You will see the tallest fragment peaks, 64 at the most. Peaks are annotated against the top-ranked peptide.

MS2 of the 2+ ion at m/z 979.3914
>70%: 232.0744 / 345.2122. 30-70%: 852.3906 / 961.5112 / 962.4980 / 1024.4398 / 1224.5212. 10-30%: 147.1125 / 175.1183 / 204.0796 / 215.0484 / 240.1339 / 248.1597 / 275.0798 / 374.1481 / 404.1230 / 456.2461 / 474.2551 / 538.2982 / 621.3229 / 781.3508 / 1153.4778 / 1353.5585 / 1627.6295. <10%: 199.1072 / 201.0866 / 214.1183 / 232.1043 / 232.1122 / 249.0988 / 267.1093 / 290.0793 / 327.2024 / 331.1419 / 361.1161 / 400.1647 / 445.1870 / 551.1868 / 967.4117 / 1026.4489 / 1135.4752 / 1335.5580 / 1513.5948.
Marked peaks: 147.1125 is y1 +K; 248.1597 is y2 +T; 345.2122 is y3 +P; 474.2551 is y4 +E; 621.3229 is y5 +F; 781.3508 is y6 +C(+57.02); 852.3906 is y7 +A; 967.4117 is y8 +D; 1024.4398 is y9 +G; 1153.4778 is y10 +E; 1224.5212 is y11 +A; 1353.5585 is y12 +E; 1513.5948 is y13 +C(+57.02); 1627.6295 is y14 +N; 232.0744 is b2 +AC(+57.02); 331.1419 is b3 +V; 445.1870 is b4 +N; 327.2024 is y3-18; 456.2461 is y4-18; 1135.4752 is y10-18; 1335.5580 is y12-18; 204.0796 is a2; 199.1072 is int. PT; 201.0866 is int. EA; 214.1183 is int. VN; 275.0798 is int. NC(+57.02); 290.0793 is int. C(+57.02)E; 361.1161 is int. C(+57.02)EA; 374.1481 is int. C(+57.02)VN; 404.1230 is int. NC(+57.02)E
Best candidate: AC(+57.02)VNC(+57.02)EAEGDAC(+57.02)FEPTK [0.99]
Precursor mass error: +1.6 ppm
Cleavages seen: 15 of 16
From protein: Vitamin B12-dependent ribonucleotide reductase (SAMN04488557_1937, A0A1I7NFM8)
Protein positions: 324-340
Measured neutral mass: 1956.768 Da
Residues the ladder does not order: A1-C2

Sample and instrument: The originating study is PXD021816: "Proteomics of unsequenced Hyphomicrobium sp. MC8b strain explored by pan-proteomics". Organism(s): Hyphomicrobium sp. MC8b. Recorded for this sample: strain: MC8b; material: cells; medium: mineral minimal medium; time: exponential phase; genome: PRJEB40967. Enzymatic digestion was performed using trypsin. The data come from Q Exactive HF.